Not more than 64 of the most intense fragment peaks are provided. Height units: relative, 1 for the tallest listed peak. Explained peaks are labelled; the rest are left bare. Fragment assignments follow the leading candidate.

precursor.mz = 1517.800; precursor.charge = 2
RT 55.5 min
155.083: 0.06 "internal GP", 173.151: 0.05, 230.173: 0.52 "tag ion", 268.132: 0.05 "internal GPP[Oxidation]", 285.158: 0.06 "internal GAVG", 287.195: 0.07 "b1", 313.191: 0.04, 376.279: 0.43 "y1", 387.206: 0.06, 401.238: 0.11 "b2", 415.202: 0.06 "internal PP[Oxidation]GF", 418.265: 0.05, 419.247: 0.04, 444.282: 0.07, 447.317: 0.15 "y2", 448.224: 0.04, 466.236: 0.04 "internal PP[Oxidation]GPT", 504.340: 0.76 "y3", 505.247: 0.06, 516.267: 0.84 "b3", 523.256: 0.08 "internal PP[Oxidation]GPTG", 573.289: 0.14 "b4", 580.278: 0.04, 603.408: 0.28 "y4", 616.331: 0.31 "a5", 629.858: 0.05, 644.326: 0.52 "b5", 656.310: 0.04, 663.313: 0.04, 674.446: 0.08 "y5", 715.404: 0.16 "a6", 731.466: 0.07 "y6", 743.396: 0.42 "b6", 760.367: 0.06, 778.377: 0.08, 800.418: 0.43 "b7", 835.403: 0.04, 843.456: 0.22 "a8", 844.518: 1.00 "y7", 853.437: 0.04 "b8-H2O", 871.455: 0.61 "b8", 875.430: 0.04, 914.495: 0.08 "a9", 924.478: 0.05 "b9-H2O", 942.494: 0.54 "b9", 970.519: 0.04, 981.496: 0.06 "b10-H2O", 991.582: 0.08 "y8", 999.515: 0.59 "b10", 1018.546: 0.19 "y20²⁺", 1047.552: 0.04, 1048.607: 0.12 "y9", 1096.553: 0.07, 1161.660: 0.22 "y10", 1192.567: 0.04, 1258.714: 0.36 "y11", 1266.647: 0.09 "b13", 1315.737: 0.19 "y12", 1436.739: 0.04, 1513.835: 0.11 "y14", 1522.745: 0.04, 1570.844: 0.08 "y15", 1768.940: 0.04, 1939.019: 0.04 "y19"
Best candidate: [TMT6plex]-GNDGAVGAAGPP[Oxidation]GPTGPTGPP[Oxidation]GFP[Oxidation]GAVGAK[TMT6plex] [likely, 75%]; something unlisted [long shot, 25%]

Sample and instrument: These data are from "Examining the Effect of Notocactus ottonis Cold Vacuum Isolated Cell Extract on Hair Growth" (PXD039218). Recorded for this sample: organism: Mus musculus; material: skin; treatment: vehicle (propylene glycol, ethanol, water); time: 1 week; fraction: 4. The digestion used trypsin. Measured on Q Exactive (HCD).